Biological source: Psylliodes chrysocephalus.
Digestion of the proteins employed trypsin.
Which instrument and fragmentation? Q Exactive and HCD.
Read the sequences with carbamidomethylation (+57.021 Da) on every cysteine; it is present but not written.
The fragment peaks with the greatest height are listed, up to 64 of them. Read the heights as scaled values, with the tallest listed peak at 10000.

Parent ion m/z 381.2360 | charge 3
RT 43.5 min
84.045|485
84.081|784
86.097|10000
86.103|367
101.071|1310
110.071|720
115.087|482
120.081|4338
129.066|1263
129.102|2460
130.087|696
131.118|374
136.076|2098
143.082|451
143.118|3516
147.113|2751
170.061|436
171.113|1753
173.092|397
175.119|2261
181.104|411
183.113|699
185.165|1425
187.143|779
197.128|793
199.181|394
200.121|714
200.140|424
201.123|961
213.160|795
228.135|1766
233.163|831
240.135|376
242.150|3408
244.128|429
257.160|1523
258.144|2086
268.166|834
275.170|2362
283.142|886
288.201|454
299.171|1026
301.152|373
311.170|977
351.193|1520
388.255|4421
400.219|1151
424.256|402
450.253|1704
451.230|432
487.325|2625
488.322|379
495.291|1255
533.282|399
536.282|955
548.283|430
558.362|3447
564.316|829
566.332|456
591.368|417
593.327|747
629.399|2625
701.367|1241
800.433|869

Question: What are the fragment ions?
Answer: 147.113: y1, 275.170: y2, 388.255: y3, 487.325: y4, 558.362: y5, 629.399: y6, 129.066: b2, 228.135: b3, 299.171: b4, 400.219: b5, 129.102: y1-H2O, 130.087: y1-NH3, 257.160: y2-H2O, 258.144: y2-NH3, 495.291: b6-H2O, 566.332: b7-H2O, 101.071: a2, 200.140: a3, 115.087: int. AA-CO, 143.082: int. AA, 143.118: int. VA-CO, 171.113: int. VA, 173.092: int. AT, 185.165: int. VI-CO, 213.160: int. VI, 242.150: int. IQ, 84.045: immonium Q-NH3, 84.081: immonium K-NH3, 86.097: immonium L/I

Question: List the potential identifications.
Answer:
1. AGVATLAAVIQK (secure)

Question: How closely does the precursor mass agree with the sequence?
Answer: Theoretical m/z = 381.2362, thus error = -0.4 ppm.